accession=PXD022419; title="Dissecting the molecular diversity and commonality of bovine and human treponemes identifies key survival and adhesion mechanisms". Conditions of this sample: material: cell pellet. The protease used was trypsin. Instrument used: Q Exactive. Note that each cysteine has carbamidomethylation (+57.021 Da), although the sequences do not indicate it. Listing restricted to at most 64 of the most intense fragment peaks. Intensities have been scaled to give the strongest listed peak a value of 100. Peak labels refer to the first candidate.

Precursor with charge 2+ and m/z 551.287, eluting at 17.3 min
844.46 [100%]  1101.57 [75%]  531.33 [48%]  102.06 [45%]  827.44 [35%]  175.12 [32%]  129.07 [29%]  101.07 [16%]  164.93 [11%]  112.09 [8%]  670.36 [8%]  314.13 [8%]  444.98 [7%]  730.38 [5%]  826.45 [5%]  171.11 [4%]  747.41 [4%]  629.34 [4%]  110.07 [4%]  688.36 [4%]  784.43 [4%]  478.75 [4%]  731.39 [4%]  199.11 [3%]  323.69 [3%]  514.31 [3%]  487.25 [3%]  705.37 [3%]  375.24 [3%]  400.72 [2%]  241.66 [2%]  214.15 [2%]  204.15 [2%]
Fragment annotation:
y(1) +R 175.12
y(4) +TVR 531.33
y(5)^2 +D 323.69
y(6) +T 747.41
y(7) +P 844.46
y(8)^2 +E 487.25
b(2) +GA 129.07
y(4)-17 514.31
y(5)-17 629.34
y(6)-17 730.38
y(7)-18 826.45
y(7)-17 827.44
y(8)-17^2 478.75
a(2) 101.07
p 1101.57
internal PT-28 171.11
internal PT 199.11
internal PTD 314.13
imm E 102.06
imm R-17 112.09
Top hit: GAEPTDTVRR (99%)
Modifications: none
Molecular formula: C44H76N16O17
Monoisotopic mass: 1100.5574 Da
From protein: Small ribosomal subunit protein bS16 (rpsP, A0A0B7GYM5)
Neutral mass: 1100.559 Da